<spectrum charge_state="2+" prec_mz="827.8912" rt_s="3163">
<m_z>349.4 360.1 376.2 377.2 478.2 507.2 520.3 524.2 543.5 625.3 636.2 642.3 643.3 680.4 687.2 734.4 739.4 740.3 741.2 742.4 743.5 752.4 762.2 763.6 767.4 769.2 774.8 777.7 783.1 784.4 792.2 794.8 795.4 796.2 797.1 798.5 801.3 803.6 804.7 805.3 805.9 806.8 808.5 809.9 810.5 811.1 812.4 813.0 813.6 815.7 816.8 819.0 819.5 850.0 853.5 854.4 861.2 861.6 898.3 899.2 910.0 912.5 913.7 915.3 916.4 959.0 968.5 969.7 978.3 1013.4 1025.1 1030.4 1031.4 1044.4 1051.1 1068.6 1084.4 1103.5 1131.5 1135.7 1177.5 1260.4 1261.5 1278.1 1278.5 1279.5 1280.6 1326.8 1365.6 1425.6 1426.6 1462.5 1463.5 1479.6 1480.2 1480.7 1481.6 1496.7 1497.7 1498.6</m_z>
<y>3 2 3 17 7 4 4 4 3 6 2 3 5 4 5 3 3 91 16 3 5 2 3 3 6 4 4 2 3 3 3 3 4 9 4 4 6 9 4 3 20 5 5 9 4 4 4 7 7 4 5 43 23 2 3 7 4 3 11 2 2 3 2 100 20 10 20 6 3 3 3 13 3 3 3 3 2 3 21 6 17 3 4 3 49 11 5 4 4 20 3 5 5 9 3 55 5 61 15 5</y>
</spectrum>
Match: [TMT6plex]-FTFDNNYFSDR
Probability correct: 99%
Alternative assignments: n/a
Formula: C73[13C]4H104N17[15N]O23
Calculated monoisotopic mass: 1653.7626 Da
Error: +3.2 ppm
Bond coverage: 9 of 10
Protein: UDP-galactopyranose mutase (glf, P37747)
Protein's organism: Escherichia coli
Peak identities: 524.2 [y4]; 687.2 [y5]; 801.3 [y6]; 915.3 [y7]; 1030.4 [y8]; 1177.5 [y9]; 1278.5 [y10]; 478.2 [b2]; 625.3 [b3]; 740.3 [b4]; 854.4 [b5]; 968.5 [b6]; 1131.5 [b7]; 1365.6 [b9]; 1480.7 [b10]; 898.3 [y7-NH3]; 1013.4 [y8-NH3]; 1463.5 [b10-NH3]; 1103.5 [a7]; 377.2 [b1 or y3]; 819.0 [precursor-H2O^2]; 741.2 [b4 13C]; 899.2 [y7-NH3 13C]; 916.4 [y7 13C]; 1031.4 [y8 13C]; 1279.5 [y10 13C]; 1481.6 [b10 13C]

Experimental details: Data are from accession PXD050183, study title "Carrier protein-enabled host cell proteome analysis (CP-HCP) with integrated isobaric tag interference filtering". Sample source (organism): Escherichia coli. Sample conditions: strain: DH5-alpha; material: cell lysate digest; medium: LB broth. The protein sample was treated with trypsin for digestion. Instrument and fragmentation method: Orbitrap Fusion, CID. The fragment scans are low resolution (about ±0.5 m/z).